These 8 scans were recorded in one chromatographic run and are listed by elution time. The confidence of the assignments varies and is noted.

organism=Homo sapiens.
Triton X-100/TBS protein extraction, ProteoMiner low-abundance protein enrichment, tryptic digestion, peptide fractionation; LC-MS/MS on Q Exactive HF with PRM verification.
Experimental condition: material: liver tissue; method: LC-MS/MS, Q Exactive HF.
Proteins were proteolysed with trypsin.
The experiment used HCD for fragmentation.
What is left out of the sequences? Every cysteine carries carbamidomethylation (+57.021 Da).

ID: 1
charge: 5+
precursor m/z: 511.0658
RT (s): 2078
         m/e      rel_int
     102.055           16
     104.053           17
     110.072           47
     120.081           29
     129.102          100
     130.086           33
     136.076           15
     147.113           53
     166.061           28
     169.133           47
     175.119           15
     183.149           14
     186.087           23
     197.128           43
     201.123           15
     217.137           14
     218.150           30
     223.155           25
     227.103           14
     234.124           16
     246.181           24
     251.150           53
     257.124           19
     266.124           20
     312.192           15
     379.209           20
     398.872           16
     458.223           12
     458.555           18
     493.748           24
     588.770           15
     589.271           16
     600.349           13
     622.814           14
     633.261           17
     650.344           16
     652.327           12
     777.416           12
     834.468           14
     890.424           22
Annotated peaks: 147.113 (y1+) | 246.181 (y2+) | 890.424 (y8+) | 622.814 (y11++) | 251.150 (b2+) | 129.102 (y1-H2O+) | 130.086 (y1-NH3+) | 223.155 (a2+) | 652.327 (int. PEKPEA) | 102.055 (imm(E)) | 104.053 (imm(M)) | 110.072 (imm(H)) | 120.081 (imm(F))
Possible peptides:
1. IHIFNERPGKDPEKPEASMEVK: low, 60%

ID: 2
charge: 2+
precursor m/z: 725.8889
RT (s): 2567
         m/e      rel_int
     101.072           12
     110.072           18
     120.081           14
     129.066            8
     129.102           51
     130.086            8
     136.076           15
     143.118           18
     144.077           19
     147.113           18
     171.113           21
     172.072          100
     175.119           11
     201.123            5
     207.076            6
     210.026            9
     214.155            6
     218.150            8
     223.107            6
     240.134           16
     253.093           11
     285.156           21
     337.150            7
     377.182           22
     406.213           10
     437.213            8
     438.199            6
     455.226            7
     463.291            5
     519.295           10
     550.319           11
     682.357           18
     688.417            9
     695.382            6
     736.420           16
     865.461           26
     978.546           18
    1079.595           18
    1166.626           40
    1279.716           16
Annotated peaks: 147.113 (y1+) | 463.291 (y4+) | 550.319 (y5+) | 736.420 (y7+) | 865.461 (y8+) | 978.546 (y9+) | 1079.595 (y10+) | 1166.626 (y11+) | 1279.716 (y12+) | 172.072 (b1+) | 285.156 (b2+) | 129.102 (y1-H2O+) | 130.086 (y1-NH3+) | 455.226 (b4-H2O+) | 144.077 (a1+) | 201.123 (int. IS) | 101.072 (imm(Q))
Possible peptides:
1. (carb)-QISTLESVSTSKK: high, 99%

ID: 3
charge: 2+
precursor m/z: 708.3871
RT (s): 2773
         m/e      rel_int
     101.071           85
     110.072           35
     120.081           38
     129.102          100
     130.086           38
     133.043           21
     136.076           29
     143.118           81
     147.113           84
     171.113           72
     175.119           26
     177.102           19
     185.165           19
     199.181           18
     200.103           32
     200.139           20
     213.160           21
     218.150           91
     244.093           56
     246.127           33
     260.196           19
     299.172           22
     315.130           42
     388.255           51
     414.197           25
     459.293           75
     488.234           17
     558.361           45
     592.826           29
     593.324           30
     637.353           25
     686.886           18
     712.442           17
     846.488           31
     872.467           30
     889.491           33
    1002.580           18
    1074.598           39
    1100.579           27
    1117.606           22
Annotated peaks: 147.113 (y1+) | 218.150 (y2+) | 388.255 (y4+) | 459.293 (y5+) | 558.361 (y6+) | 889.491 (y8+) | 1002.580 (y9+) | 1117.606 (y10+) | 171.113 (b2+) | 299.172 (b3+) | 414.197 (b4+) | 129.102 (y1-H2O+) | 130.086 (y1-NH3+) | 200.139 (y2-H2O+) | 712.442 (y7-NH3+) | 872.467 (y8-NH3+) | 1100.579 (y10-NH3+) | 143.118 (a2+) | 200.103 (int. AQ) | 244.093 (int. QD) | 315.130 (int. AQD) | 101.071 (imm(Q)) | 133.043 (imm(C(cam)))
Possible peptides:
1. VAQDLCK(carb)VAGIAK: high, 98%

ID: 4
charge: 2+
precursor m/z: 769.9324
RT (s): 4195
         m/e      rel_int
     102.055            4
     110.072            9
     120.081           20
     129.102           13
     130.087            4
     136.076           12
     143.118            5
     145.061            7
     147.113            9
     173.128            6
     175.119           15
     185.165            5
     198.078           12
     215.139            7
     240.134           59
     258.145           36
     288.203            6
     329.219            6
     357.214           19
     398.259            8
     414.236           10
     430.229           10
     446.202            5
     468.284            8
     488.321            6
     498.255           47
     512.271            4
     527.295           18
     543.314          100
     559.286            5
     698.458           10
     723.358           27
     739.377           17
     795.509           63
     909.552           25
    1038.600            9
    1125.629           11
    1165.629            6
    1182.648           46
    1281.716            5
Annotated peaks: 175.119 (y1+) | 288.203 (y2+) | 488.321 (y4+) | 698.458 (y6+) | 795.509 (y7+) | 398.259 (y7++) | 909.552 (y8+) | 1038.600 (y9+) | 1125.629 (y10+) | 1182.648 (y11+) | 1281.716 (y12+) | 145.061 (b1+) | 258.145 (b2+) | 357.214 (b3+) | 414.236 (b4+) | 1165.629 (y11-NH3+) | 240.134 (b2-H2O+) | 329.219 (a3+) | 215.139 (int. LT) | 102.055 (imm(E))
Possible peptides:
1. (carb)-TLVGSENPPLTVIR: high, 99%

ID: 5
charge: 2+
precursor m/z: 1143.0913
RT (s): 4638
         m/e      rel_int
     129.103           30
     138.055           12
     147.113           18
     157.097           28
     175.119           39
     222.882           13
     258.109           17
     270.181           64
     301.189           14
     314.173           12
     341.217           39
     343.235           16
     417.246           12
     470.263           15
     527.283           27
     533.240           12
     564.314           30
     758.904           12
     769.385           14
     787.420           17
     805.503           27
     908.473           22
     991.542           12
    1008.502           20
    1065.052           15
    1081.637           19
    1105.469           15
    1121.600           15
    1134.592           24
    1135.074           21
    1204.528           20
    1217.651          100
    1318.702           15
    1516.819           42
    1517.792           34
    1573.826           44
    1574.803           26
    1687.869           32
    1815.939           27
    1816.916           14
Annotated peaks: 175.119 (y1+) | 417.246 (y3+) | 564.314 (y4+) | 805.503 (y6+) | 1217.651 (y10+) | 1318.702 (y11+) | 1516.819 (y13+) | 758.904 (y13++) | 1573.826 (y14+) | 787.420 (y14++) | 1687.869 (y15+) | 1815.939 (y17+) | 908.473 (y17++) | 1008.502 (y19++) | 1065.052 (y20++) | 157.097 (b1+) | 270.181 (b2+) | 341.217 (b3+) | 470.263 (b4+) | 527.283 (b5+) | 769.385 (b8+) | 129.103 (a1+) | 1134.592 (precursor-NH3++) | 258.109 (int. AEG) | 314.173 (int. IAE)
Possible peptides:
1. (carb)-IIAEGANGPTTPEADKIFLER: high, 99%

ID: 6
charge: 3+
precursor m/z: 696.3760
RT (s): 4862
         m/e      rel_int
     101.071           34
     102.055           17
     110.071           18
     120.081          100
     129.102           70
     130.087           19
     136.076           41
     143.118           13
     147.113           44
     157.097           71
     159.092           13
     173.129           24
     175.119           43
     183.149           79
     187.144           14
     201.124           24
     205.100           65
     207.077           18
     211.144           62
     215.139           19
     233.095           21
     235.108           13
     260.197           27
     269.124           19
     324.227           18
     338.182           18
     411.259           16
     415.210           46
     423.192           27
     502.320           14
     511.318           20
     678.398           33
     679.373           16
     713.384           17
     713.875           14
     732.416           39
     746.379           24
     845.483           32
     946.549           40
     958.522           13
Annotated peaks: 147.113 (y1+) | 260.197 (y2+) | 502.320 (y4+) | 732.416 (y6+) | 845.483 (y7+) | 946.549 (y8+) | 233.095 (b2+) | 129.102 (y1-H2O+) | 130.087 (y1-NH3+) | 713.384 (y13-H2O++) | 713.875 (y13-NH3++) | 205.100 (a2+) | 269.124 (int. PGN) | 324.227 (int. PIL) | 411.259 (int. PILS) | 101.071 (imm(Q)) | 102.055 (imm(E))
Possible peptides:
1. TMPILSPGNTQTLTELELK at M+1: fairly high, 90%

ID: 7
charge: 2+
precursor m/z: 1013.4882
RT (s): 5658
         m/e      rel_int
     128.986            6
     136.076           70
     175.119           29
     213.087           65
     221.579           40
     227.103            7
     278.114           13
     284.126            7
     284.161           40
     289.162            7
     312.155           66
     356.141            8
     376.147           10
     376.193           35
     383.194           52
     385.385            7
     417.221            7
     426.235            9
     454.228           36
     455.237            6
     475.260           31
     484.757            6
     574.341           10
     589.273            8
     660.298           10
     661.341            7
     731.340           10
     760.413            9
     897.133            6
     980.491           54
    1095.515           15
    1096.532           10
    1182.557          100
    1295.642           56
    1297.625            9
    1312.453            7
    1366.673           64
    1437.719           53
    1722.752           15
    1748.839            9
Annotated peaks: 175.119 (y1+) | 289.162 (y2+) | 376.193 (y3+) | 475.260 (y4+) | 574.341 (y5+) | 760.413 (y6+) | 980.491 (y8+) | 1095.515 (y9+) | 1182.557 (y10+) | 1295.642 (y11+) | 1366.673 (y12+) | 1437.719 (y13+) | 1748.839 (y16+) | 278.114 (b2+) | 589.273 (b5+) | 660.298 (b6+) | 731.340 (b7+) | 213.087 (int. PD) | 312.155 (int. PDV) | 383.194 (int. PDVA) | 454.228 (int. PDVAA) | 136.076 (imm(Y))
Possible peptides:
1. (carb)-AYPDVAALSDGYWVVSNR: high, 99%

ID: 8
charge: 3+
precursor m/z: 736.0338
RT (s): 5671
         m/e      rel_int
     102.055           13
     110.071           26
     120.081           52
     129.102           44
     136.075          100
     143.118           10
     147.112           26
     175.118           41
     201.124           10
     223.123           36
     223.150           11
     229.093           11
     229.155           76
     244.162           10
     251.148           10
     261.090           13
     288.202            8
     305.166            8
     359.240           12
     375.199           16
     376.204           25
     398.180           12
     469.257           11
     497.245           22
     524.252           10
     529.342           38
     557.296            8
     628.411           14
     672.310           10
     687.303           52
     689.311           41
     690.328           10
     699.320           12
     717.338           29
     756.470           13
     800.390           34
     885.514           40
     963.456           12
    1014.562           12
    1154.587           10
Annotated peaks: 175.118 (y1+) | 288.202 (y2+) | 359.240 (y3+) | 529.342 (y5+) | 628.411 (y6+) | 756.470 (y7+) | 885.514 (y8+) | 1014.562 (y9+) | 251.148 (b2+) | 524.252 (b5+) | 687.303 (b6+) | 800.390 (b7+) | 963.456 (b8+) | 229.093 (int. NN) | 102.055 (imm(E)) | 110.071 (imm(H)) | 136.075 (imm(Y))
Possible peptides:
1. HIDSAYLYNNEEQVGLAIR at M+1: medium, 65%
2. HIDSAYLYNN(deam)EEQVGLAIR: very low, 15%
3. HIDSAYLYN(deam)NEEQVGLAIR: very low, 10%